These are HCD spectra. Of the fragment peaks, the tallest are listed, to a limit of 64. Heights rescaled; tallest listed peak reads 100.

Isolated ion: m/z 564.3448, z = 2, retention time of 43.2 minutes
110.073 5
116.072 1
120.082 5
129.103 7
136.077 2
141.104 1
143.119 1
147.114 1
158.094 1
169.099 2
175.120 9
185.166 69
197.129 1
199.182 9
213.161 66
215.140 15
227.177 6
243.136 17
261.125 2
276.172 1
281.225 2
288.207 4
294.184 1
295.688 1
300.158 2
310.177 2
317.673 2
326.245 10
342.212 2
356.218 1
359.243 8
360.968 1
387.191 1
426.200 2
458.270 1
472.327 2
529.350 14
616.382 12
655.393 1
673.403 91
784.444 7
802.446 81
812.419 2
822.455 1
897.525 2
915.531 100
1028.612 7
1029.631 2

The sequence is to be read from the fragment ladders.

For the precursor at m/z 564.3448 in charge state 2+, the neutral mass is 1126.675 Da.

Stepping through the y ions from the C-terminus, beginning from water plus a proton (19.018):
y1 175.120: +156.102 = R
y2 288.207: +113.087 = L/I
y3 359.243: +71.036 = A
y4 472.327: +113.084 = L/I
y5 529.350: +57.023 = G
y6 616.382: +87.032 = S
y7 673.403: +57.021 = G
y8 802.446: +129.043 = E
y9 915.531: +113.085 = L/I
y10 1028.612: +113.081 = L/I
Gap from the last y ion to MH+: 99.07 = V

We read the b series from the N-terminus, starting from a proton (1.007):
b2 213.161: +212.154 = a gap consistent with L/I + V
b3 326.245: +113.084 = L/I

Answer: the peptide is VLLEGSGLALR, with calculated mass 1126.671 Da. The mass differences alone cannot distinguish L from I.

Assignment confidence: 0.99
Ions assigned: y1-NH3 (158.094); y1 (175.120); a2 (185.166); internal LL-CO (199.182); b2 (213.161); internal LE-CO (215.140); internal LL (227.177); internal LE (243.136); y2 (288.207); internal LEG (300.158); b3 (326.245); y3-NH3 (342.212); internal LLE (356.218); y3 (359.243); internal LEGS (387.191); y9++ (458.270); y4 (472.327); y5 (529.350); y6 (616.382); y7-H2O (655.393); y7 (673.403); y8-H2O (784.444); y8 (802.446); y9-H2O (897.525); y9 (915.531); y10 (1028.612)